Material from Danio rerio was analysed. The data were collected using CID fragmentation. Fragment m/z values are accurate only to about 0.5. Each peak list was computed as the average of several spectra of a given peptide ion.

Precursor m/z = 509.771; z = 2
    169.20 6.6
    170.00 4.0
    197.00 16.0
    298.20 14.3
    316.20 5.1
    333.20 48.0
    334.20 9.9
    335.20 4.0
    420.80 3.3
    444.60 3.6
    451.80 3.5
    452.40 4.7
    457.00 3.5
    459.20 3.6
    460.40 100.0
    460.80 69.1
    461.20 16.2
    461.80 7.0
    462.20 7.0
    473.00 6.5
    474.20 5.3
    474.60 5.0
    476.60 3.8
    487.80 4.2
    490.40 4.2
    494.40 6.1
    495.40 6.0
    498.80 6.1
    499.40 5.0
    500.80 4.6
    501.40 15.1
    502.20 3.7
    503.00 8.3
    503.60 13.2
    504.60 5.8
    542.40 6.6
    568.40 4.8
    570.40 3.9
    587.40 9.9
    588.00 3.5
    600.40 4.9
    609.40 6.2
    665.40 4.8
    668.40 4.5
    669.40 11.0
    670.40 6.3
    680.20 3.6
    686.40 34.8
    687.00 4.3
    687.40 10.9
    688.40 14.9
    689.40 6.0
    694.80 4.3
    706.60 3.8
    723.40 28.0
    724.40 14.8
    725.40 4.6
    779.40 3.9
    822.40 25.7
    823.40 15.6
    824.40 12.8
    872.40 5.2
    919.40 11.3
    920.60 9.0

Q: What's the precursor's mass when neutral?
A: The expression (m/z − 1.00728) × 2 evaluates to 1017.527 Da.

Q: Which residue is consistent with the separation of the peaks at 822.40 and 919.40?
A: gap=97.00; residue=proline (P); residue mass=97.05

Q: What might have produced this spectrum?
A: VPVNFEWK
Match confidence: confident

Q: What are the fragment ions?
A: 169.20 (a2), 197.00 (b2), 316.20 (y2-NH3), 333.20 (y2), 460.40 (y7²⁺), 609.40 (y4), 668.40 (b6-H2O), 669.40 (b6-NH3), 670.40 (b6-NH3+i), 686.40 (b6), 723.40 (y5), 724.40 (y5+i), 822.40 (y6), 823.40 (y6+i), 872.40 (b7), 919.40 (y7)

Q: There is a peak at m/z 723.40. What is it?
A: mz=723.40; ion=y5; description=the last 5 residues (NFEWK), charge 1+

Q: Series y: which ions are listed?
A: y2, y4, y5, y6 and y7.

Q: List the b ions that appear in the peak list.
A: b2, b6 and b7.

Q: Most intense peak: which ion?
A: m/z 460.40: y7²⁺, the last 7 residues (PVNFEWK), charge 2+.